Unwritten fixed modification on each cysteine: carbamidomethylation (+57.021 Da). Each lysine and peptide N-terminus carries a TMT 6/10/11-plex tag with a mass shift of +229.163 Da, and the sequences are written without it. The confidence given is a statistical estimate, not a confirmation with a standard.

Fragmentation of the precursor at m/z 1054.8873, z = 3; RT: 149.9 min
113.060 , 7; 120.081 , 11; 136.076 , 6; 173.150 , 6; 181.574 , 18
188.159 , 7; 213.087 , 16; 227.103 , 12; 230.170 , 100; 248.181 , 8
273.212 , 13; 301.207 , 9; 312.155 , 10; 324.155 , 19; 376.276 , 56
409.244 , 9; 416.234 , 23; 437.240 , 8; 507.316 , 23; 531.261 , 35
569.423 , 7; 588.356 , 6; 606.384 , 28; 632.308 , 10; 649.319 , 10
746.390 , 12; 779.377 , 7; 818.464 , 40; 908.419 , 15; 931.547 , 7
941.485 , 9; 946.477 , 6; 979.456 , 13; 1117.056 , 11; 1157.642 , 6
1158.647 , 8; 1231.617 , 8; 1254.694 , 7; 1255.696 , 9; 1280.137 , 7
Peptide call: ADDTFEALRIEPFSSPPELPDVMK 0.99
Calculated mass: 3161.6360 Da
Bond coverage: 14 of 23
Source protein: Elongin-B (Elob, P62869)
Residues: 81-104
Precursor neutral mass: 3161.640 Da
Peak labels: 230.17 cleaved tag, 376.28 y1, 818.46 y5, 531.26 b3, 606.38 y3, 507.32 y2, 416.23 b2, 324.16 PPE internal, 213.09 PD internal, 908.42 b6, 979.46 b7, 273.21 a1, 227.10 EP internal, 120.08 imm F, 649.32 PPELPD internal, 312.16 PDV internal, 632.31 b4, 301.21 b1, 1255.70 y9 iso1, 1231.62 b9-NH3, 1158.65 y8 iso1, 437.24 PPEL internal, 931.55 y6, 1254.69 y9, 779.38 b5, 1157.64 y8

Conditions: This one is from Mus musculus. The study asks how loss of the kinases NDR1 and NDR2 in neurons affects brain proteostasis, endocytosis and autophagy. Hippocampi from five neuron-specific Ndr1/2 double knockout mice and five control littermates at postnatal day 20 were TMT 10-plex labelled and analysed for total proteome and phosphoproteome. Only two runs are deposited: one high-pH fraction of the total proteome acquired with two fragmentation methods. Sample conditions: strain: C57BL/6J background; material: hippocampus; time: postnatal day 20; extract: total proteome (phospho-enrichment flow-through), high-pH reversed-phase fraction; tmt mix: 5 control and 5 Ndr1/2 double knockout hippocampi; fraction: high-pH fraction 4. Peptides were generated by digestion with trypsin. Measured on Orbitrap Eclipse (HCD).